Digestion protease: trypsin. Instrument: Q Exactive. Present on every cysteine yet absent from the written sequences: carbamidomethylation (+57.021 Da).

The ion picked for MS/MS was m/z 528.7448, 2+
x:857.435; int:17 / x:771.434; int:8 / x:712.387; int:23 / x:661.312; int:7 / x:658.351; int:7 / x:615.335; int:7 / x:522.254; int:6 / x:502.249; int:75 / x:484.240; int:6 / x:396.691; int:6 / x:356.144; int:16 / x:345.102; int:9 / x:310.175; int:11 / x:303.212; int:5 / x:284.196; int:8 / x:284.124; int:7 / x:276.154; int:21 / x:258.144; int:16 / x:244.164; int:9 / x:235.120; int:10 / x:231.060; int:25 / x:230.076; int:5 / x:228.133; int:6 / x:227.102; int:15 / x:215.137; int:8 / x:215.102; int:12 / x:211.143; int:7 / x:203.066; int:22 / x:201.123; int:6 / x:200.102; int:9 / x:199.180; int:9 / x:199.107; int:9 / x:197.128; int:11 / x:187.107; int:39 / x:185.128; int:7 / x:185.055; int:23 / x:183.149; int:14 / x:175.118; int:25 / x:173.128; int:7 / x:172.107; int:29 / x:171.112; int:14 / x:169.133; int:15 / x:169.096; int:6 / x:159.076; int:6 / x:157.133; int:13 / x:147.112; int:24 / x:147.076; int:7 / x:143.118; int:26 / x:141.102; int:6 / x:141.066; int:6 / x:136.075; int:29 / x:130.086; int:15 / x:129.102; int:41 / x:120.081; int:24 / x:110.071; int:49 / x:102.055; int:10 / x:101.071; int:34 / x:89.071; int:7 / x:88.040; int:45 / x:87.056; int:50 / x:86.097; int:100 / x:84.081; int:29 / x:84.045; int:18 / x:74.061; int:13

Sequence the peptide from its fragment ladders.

The 2+ precursor at m/z 528.7448 corresponds to a neutral mass of 1055.475 Da.

The y series is read from the C-terminus and starts from water plus a proton (19.018):
y1 147.112: +128.094 = K
y2 276.154: +129.042 = E
y4 502.249: +226.095 = a gap that may be E + P (this step gives no order)
y5 615.335: +113.086 = L/I
y6 712.387: +97.052 = P
Delta mass, final y ion to intact peptide (MH+): 344.10 = a gap, left open

b series, reading in from the N-terminus, initial value a proton (1.007):
b2 231.060: +230.053 = maybe D + D
b3 345.102: +114.042 = N

These singly charged ions give only part of the sequence: [gap 230.053]NPL[gap 226.095]EK. L = Leu or Ile.

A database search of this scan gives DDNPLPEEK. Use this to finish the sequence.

The gap of 230.053 is DD, calculated 230.054.
The gap of 226.095 is PE, calculated 226.095.
Peptide mass: 1055.477 Da (calculated).

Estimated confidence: 99%
What each peak is:
147.112 y1
276.154 y2
502.249 y4
615.335 y5
712.387 y6
231.060 b2
345.102 b3
129.102 y1-H2O
130.086 y1-NH3
258.144 y2-H2O
484.240 y4-H2O
88.040 a1
203.066 a2
356.144 int(PEE)
84.045 immonium E-H2O
84.081 immonium K-NH3
86.097 immonium L/I
87.056 immonium N
102.055 immonium E